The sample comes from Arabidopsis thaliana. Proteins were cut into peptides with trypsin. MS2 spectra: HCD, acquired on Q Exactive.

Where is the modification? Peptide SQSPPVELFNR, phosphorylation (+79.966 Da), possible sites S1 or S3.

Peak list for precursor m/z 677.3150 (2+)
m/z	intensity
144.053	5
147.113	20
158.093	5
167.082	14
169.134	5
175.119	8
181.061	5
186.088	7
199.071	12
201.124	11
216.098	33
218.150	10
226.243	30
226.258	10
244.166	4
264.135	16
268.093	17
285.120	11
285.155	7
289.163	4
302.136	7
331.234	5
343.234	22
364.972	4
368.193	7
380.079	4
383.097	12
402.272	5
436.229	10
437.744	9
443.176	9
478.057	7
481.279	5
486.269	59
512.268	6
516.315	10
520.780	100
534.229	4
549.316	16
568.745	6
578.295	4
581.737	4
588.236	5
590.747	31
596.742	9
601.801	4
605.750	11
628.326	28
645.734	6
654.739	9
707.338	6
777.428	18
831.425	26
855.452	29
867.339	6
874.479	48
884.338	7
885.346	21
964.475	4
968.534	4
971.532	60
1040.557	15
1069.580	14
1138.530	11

Ion(s) b2 at 216.098 and y9 at 1138.530: match for S3, no match for S1. SQS[Phospho]PPVELFNR, modified at S3.

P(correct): 0.99
Annotated peaks:
y9-H3PO4 2+	520.78
y8	971.53
y8 2+	486.27
y7	874.48
b2	216.10
prec-H3PO4 2+	628.33
y6	777.43
y4	549.32
y9-H3PO4	1040.56
b2-NH3	199.07
b3	383.10
y9	1138.53
b3-H3PO4	285.12
y3	436.23
y7 2+	437.74
y1	175.12
b7-H3PO4	707.34
y1-NH3	158.09
y2	289.16
b6-H3PO4	578.30